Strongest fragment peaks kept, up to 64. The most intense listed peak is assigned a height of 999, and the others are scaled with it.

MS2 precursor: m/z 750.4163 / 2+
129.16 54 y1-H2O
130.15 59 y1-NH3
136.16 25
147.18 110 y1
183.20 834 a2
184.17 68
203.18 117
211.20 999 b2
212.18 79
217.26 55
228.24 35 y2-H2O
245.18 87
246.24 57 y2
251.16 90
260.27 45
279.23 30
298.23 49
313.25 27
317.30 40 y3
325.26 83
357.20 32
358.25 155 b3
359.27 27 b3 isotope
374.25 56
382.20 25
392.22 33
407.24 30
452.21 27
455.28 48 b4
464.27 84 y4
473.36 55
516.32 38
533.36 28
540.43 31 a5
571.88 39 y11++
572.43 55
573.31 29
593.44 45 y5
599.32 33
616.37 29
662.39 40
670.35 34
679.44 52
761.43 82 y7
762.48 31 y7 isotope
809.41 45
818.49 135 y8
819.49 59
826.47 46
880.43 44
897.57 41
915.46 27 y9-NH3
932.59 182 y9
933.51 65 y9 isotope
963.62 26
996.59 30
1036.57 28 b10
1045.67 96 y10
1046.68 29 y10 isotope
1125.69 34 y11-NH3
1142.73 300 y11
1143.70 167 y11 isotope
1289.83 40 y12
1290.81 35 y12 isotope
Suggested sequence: PLFPLNGPAEFAVK
Confidence: firm, 99%
Elemental formula: C73H110N16O18
Theoretical neutral mass: 1498.8184 Da
Error: -0.2 ppm
Bonds covered: 11 of 13
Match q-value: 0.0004
From protein: Apolipophorins (LOC408961, A0A7M7SQ18)
Taxon: Apis mellifera
Observed mass: 1498.818 Da
Stretches of unproven order: P1-L2, P8-A9

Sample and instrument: The analysed material came from Apis mellifera. Recorded for this sample: material: hemocytes; extract: cell-surface tryptic shaving peptides. Proteolysis: trypsin. Setup: Orbitrap Exploris 240, HCD. MS2 resolution: low (0.5 m/z tolerance).